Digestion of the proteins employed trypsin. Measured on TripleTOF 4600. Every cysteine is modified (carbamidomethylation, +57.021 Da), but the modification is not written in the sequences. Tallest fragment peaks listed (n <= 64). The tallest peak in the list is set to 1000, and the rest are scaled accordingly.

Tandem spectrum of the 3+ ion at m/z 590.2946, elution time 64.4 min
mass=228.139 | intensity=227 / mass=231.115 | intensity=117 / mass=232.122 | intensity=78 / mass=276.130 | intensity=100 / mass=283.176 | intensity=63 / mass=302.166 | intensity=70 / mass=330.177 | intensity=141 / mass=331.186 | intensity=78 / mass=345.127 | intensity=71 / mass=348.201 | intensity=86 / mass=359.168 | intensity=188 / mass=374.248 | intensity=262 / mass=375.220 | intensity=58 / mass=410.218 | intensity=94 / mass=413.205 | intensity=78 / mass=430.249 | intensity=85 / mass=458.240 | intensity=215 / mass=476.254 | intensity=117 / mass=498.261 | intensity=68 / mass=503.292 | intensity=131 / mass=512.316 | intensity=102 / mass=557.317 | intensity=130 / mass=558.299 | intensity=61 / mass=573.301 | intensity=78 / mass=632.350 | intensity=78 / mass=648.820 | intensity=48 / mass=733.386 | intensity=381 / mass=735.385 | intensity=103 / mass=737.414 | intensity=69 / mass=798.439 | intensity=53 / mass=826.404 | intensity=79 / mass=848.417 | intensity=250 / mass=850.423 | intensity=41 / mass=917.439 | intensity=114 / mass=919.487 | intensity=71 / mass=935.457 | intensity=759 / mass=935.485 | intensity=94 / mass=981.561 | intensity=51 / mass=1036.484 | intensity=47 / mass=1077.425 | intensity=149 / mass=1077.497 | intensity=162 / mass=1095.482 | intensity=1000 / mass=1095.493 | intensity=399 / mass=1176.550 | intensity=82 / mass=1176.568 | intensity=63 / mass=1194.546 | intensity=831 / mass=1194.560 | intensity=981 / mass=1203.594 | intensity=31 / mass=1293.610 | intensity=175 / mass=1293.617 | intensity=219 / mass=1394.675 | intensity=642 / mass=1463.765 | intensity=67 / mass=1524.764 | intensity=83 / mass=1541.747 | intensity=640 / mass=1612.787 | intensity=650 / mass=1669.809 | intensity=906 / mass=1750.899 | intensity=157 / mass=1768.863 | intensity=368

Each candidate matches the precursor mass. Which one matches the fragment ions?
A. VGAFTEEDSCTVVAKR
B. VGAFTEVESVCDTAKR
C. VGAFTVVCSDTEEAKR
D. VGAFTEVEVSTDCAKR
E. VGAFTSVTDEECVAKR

C, which is VGAFTVVCSDTEEAKR.

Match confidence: secure, 99%
Ion assignments: y9 (1095.48) | y15 (1669.81) | y10 (1194.55) | y8 (935.46) | y14 (1612.79) | y12 (1394.68) | y13 (1541.75) | y6 (733.39) | p (1768.86) | y3 (374.25) | y7 (848.42) | b3 (228.14) | b5-H2O (458.24) | y11 (1293.61) | y4 (503.29) | b6-H2O (557.32) | b5 (476.25) | y8-H2O (917.44) | y10-H2O (1176.55) | y15-H2O 2+ (826.40) | y5 (632.35) | b10 (1036.48)